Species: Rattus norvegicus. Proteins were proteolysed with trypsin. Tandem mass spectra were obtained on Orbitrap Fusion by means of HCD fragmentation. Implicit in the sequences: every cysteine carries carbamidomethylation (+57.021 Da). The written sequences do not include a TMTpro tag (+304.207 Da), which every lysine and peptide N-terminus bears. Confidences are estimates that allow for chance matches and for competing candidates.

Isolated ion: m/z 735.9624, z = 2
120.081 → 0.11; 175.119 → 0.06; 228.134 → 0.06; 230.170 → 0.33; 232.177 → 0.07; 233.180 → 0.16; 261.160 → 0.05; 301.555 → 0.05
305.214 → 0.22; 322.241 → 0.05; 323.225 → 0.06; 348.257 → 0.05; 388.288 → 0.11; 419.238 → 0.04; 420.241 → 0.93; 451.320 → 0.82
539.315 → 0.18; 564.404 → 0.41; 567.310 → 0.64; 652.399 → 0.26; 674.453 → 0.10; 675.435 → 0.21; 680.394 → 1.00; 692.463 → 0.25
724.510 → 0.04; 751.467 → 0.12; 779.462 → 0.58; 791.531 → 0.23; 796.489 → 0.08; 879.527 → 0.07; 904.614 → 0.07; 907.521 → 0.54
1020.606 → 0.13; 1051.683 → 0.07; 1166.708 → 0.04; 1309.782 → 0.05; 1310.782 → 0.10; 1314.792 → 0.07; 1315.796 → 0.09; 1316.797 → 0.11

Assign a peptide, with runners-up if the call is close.
DFLVQIK
Match confidence: very strong, 99%
Other possibilities: none

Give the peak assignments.
451.320,y1
564.404,y2
692.463,y3
791.531,y4
904.614,y5
1051.683,y6
420.241,b1
567.310,b2
680.394,b3
779.462,b4
907.521,b5
1020.606,b6
674.453,y3-H2O
675.435,y3-NH3
539.315,a2
652.399,a3
751.467,a4
879.527,a5
228.134,int. VQ
261.160,int. FL
120.081,imm(F)
305.214,intact tag

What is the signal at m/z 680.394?
Identity of m/z 680.394: b3 - the first 3 residues (DFL), charge 1+.